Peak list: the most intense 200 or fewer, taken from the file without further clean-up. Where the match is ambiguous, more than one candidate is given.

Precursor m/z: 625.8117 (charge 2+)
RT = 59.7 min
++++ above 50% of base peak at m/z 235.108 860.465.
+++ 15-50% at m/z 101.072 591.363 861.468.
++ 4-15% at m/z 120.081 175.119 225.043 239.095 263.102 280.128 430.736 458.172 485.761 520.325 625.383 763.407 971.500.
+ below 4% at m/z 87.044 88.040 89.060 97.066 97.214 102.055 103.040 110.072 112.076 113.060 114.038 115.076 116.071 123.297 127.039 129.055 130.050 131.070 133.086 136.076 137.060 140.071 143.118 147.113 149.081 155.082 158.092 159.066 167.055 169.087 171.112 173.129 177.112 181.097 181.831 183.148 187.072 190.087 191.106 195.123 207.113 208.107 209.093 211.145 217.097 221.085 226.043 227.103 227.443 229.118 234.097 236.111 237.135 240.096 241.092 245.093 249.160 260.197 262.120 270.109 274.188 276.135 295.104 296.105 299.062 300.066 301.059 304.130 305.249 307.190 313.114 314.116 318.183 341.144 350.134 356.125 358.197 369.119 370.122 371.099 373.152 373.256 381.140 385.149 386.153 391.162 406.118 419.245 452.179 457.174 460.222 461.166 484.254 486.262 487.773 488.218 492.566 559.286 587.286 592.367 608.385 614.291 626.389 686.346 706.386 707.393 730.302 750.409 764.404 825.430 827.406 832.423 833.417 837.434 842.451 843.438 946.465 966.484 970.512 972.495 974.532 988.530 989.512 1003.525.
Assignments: 175.12 y1, 274.19 y2, 373.26 y3, 520.33 y4, 591.36 y5, 706.39 y6, 763.41 y7, 860.47 y8, 430.74 y8++, 988.53 y9, 263.10 b2, 391.16 b3, 488.22 b4, 158.09 y1-NH3, 842.45 y8-H2O, 843.44 y8-NH3, 970.51 y9-H2O, 971.50 y9-NH3, 485.76 y9-H2O++, 245.09 b2-H2O, 373.15 b3-H2O, 88.04 a1, 235.11 a2, 460.22 a4, 155.08 internal-PG, 187.07 internal-DA, 270.11 internal-PGD, 276.14 internal-FQ, 318.18 internal-AFV, 341.14 internal-PGDA, 587.29 internal-PGDAFV, 101.07 imm Q, 120.08 imm F, 236.11 a2 M+1, 486.26 y9-H2O++ M+1, 592.37 y5 M+1, 707.39 y6 M+1, 764.40 y7 M+1, 861.47 y8 M+1
Potential peptides: {"DFQPGDAFVVR": 0.99}
Molecular formula: C57H83N15O17
Calculated mass: 1249.6091 Da
Mass error: -0.2 ppm
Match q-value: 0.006
Specificity: one end was not made by the enzyme
Order not shown by the fragments: D1-F2

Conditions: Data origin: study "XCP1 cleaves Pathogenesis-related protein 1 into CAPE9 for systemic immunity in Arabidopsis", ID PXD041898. Material from Arabidopsis thaliana was analysed. Experimental condition: material: Leaf; genotype: wild type; treatment: salicylic acid. The proteins had been digested by trypsin. Spectrometer: Q Exactive HF.